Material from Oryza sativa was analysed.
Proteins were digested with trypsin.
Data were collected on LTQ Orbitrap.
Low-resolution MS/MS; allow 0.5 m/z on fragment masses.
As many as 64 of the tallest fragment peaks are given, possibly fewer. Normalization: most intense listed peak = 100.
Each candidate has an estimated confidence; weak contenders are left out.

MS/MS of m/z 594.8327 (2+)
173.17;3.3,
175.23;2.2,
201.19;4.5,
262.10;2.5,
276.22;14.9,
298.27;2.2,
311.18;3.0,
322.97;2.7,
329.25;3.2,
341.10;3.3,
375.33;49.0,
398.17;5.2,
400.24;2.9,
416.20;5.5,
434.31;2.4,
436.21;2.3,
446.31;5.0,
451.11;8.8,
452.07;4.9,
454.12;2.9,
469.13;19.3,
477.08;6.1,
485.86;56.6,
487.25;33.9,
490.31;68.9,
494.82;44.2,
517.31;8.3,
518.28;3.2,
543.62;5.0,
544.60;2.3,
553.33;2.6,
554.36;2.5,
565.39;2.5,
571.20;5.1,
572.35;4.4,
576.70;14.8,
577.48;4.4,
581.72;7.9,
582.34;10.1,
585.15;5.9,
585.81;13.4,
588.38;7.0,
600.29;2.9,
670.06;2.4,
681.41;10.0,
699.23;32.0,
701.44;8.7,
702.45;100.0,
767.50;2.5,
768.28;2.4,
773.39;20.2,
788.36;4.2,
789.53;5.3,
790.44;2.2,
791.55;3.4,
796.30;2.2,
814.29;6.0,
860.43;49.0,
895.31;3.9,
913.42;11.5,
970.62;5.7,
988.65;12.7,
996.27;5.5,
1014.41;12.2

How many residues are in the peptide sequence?
Residues: 11.

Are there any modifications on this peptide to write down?
Modifications to report: none.

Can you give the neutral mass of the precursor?
1187.651 Da, found by subtracting 1.00728 from the m/z and multiplying the difference by 2.

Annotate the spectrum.
y1: 175.23
y2: 276.22
y3: 375.33
y4: 490.31
y6: 702.45
y7: 773.39
y8: 860.43
y9: 988.65
y9^2: 494.82
b2: 201.19
b3: 329.25
b4: 416.20
b5: 487.25
b6: 600.29
b7: 699.23
b8: 814.29
b9: 913.42
b10: 1014.41
y9-H2O: 970.62
y9-H2O^2: 485.86
b3-H2O: 311.18
b4-H2O: 398.17
b5-H2O: 469.13
b6-H2O: 582.34
b7-H2O: 681.41
b8-H2O: 796.30
a2: 173.17
precursor-H2O^2: 585.81

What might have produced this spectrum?
SLQSALVDVTR (0.99)

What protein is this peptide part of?
Structural maintenance of chromosomes protein (OsJ_37035, B9GEI0), residues 351 to 361 (shared; other genes: 2).

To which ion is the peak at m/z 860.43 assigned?
The peak at m/z 860.43 comes from y8, that is, the last 8 residues (SALVDVTR), charge 1+.

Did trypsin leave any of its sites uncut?
No.